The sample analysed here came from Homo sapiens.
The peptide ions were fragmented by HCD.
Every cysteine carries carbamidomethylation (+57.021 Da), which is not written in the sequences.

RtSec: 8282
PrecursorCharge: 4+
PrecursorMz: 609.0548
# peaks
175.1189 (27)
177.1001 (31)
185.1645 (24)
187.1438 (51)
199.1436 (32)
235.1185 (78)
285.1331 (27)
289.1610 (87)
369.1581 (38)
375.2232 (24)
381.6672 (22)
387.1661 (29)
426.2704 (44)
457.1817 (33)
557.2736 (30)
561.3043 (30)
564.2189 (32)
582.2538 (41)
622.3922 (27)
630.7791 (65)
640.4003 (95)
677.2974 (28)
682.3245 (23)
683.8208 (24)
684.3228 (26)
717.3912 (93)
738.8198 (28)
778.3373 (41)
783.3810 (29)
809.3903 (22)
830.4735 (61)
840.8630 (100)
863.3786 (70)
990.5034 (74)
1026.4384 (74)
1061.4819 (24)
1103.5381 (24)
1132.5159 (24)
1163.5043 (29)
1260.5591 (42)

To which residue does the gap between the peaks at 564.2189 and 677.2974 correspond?
A residue mass of 113.0841, that of leucine or isoleucine (L/I), matches the observed gap of 113.0785.

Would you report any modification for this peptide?
No, none.

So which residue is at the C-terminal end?
Arginine, symbol R.

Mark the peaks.
175.1189,y1
289.1610,y2
564.2189,y4
677.2974,y5
863.3786,y6
1026.4384,y7
1163.5043,y8
582.2538,y8++
1260.5591,y9
630.7791,y9++
738.8198,y11++
840.8630,y13++
640.4003,b6
387.1661,y3-NH3
622.3922,b6-H2O
187.1438,a2
235.1185,internal PH
426.2704,internal IKPS

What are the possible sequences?
#1 TIKPSILGFDTPHYWLCDNR (confidence 99%)

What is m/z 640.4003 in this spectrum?
m/z 640.4003 is assigned as b6, that is, the first 6 residues (TIKPSI), charge 1+.